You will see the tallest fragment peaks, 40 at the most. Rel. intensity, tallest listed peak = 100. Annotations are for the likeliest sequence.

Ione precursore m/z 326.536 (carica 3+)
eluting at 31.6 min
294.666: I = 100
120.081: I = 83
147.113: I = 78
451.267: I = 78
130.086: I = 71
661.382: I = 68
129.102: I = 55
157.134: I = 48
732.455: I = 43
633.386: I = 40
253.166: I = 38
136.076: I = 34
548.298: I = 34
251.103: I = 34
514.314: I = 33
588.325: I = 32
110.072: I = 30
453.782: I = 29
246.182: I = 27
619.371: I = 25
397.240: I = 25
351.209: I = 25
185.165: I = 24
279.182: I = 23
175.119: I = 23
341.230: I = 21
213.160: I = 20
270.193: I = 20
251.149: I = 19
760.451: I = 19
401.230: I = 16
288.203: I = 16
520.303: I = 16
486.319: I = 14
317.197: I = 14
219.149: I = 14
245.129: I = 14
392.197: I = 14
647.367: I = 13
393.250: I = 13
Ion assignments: 147.113 y1 +K; 246.182 y2 +V; 393.250 y3 +F; 397.240 y6++ +RPF; 453.782 y7++ +L; 341.230 b3 +ALR; 129.102 y1-H2O; 130.086 y1-NH3; 157.134 a2; 392.197 internal PFF; 401.230 internal RPF; 514.314 internal LRPF; 548.298 internal RPFF; 120.081 imm. F
Candidate sequences:
* ALRPFFVK | secure
Chemical formula: C49H76N12O9; Theoretical neutral mass: 976.5858 Da; Explained intensity: 41%; Backbone bonds with an ion: 6 of 7

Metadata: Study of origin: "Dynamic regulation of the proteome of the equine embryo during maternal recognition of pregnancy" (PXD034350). The sample analysed here came from Equus caballus. Proteins were cut into peptides with trypsin. Acquisition details: instrument Q Exactive HF, fragmentation HCD.